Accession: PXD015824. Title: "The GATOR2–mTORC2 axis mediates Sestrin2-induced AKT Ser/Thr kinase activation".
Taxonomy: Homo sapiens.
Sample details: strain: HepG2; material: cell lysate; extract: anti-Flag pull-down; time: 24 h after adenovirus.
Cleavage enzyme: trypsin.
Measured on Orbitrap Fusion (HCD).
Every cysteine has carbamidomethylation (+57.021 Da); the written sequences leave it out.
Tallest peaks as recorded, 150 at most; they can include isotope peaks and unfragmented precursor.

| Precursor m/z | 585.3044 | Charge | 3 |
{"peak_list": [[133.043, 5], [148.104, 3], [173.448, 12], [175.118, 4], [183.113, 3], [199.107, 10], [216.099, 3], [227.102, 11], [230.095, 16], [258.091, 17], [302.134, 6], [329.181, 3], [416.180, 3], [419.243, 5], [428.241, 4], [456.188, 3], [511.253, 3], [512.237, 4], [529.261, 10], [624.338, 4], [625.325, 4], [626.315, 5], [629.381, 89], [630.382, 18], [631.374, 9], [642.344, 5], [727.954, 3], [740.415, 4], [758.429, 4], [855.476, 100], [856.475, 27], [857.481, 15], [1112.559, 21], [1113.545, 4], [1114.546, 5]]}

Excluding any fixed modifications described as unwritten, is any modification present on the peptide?
Negative.

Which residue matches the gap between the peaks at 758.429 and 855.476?
Gap of 97.047 observed, consistent with residue mass 97.053 for proline (P).

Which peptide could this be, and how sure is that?
1) LNTAEIPCPEPIMLR [confident]

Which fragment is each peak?
y(1)	175.12
y(3)	419.24
y(5)	629.38
y(6)	758.43
y(7)	855.48
y(7)^2	428.24
y(9)	1112.56
b(3)	329.18
b(5)	529.26
b(6)	642.34
y(6)-H2O	740.42
b(5)-H2O	511.25
b(5)-NH3	512.24
b(6)-H2O	624.34
b(6)-NH3	625.33
int PE-CO	199.11
int NT	216.10
int PE	227.10
int PC-CO	230.10
int PC	258.09
int TAE	302.13
int NTAE	416.18
imm C(cam)	133.04
y(5)+i	630.38
y(7)+i	856.48
y(7)+2i	857.48

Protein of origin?
Serine/threonine-protein kinase RIO1 (RIOK1, Q9BRS2), residues 257 to 271.

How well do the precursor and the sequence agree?
Error +0.6 ppm vs. calculated m/z 585.3040.

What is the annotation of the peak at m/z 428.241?
The peak at m/z 428.241 comes from y(7)^2, that is, the last 7 residues (PEPIMLR), charge 2+.

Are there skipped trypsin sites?
Zero.